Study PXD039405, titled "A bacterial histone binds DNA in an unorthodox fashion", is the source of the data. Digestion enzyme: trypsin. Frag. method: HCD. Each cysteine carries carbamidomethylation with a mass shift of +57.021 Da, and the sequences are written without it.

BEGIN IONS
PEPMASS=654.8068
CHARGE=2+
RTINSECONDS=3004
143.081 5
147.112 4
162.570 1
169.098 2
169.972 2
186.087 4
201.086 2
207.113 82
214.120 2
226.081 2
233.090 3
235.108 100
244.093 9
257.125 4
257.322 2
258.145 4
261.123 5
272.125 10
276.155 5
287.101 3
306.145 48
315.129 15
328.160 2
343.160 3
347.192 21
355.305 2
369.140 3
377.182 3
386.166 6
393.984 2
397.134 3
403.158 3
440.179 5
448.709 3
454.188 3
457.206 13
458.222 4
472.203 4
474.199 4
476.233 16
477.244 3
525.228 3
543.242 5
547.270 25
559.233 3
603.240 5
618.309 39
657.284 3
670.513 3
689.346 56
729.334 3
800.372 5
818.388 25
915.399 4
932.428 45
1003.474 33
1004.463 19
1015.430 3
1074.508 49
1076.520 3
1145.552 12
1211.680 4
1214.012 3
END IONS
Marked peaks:
mz,ion
147.112,y1 +K
276.155,y2 +E
347.192,y3 +A
476.233,y4 +E
547.270,y5 +A
618.309,y6 +A
689.346,y7 +A
818.388,y8 +E
932.428,y9 +N
1003.474,y10 +A
1074.508,y11 +A
1145.552,y12 +A
235.108,b2 +YA
306.145,b3 +A
377.182,b4 +A
258.145,y2-H2O
458.222,y4-H2O
800.372,y8-H2O
915.399,y9-NH3
474.199,b5-NH3
603.240,b6-NH3
207.113,a2
143.081,internal AA
186.087,internal AN
201.086,internal EA
214.120,internal AAA
226.081,internal NE-H2O
244.093,internal NE
257.125,internal AAN
272.125,internal EAA
315.129,internal ANE
328.160,internal AAAN
343.160,internal EAAA
386.166,internal AANE
Possible sequences:
  YAAANEAAAEAEK: 99%
Chemical formula: C55H85N15O22; Theoretical neutral mass: 1307.5994 Da; Mass error: -0.2 ppm; Explained intensity: 85%; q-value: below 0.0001; Measured neutral mass: 1307.599 Da